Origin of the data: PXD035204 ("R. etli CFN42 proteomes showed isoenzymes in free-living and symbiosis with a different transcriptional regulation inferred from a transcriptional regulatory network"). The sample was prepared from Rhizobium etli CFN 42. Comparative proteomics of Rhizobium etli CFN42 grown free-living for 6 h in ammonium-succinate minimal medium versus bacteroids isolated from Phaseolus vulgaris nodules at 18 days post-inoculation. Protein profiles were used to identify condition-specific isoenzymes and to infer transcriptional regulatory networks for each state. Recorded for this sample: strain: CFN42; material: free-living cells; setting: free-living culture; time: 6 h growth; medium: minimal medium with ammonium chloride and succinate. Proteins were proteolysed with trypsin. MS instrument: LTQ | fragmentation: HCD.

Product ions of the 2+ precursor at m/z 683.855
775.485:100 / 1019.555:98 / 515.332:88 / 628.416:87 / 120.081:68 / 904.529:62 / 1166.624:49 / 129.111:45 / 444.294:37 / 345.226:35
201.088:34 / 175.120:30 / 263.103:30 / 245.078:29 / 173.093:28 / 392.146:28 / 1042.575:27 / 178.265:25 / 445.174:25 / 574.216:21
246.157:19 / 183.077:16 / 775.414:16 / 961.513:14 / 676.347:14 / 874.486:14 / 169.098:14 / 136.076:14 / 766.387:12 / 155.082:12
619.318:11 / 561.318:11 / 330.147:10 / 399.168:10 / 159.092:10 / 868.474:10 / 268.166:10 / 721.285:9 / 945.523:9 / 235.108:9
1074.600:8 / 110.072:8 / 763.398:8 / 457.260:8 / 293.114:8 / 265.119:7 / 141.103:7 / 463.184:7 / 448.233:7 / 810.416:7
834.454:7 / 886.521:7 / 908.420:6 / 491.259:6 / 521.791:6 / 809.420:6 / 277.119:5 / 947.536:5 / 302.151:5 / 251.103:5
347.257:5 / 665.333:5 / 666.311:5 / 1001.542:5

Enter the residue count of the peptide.
Its length is 12 residues.

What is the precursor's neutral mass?
With 1.00728 as the proton mass, (m/z − 1.00728) × 2 = 1365.695 Da.

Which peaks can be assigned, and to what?
y1 175.120
y2 246.157
y3 345.226
y4 444.294
y5 515.332
y6 628.416
y7 775.485
y8 904.529
y9 1019.555
y10 1166.624
b2 201.088
b4 463.184
y8-H2O 886.521
y9-H2O 1001.542
b2-H2O 183.077
b3-H2O 330.147
b4-H2O 445.174
b5-H2O 574.216
b6-H2O 721.285
a2 173.093
internal-FD-CO 235.108
internal-DE 245.078
internal-FD 263.103
internal-EF 277.119
internal-FDE 392.146
imm F 120.081

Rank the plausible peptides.
EAFDEFLAVVAR
Est. probability: 0.99
Probable co-eluting peptide: VLM[+15.9949]QDFTGVPAVVDLAAMR (3+), giving y4 448.233, y5 561.318, y6 676.347, y7 775.414, y8 874.486, b8 908.420, y9 945.523, y10 1042.575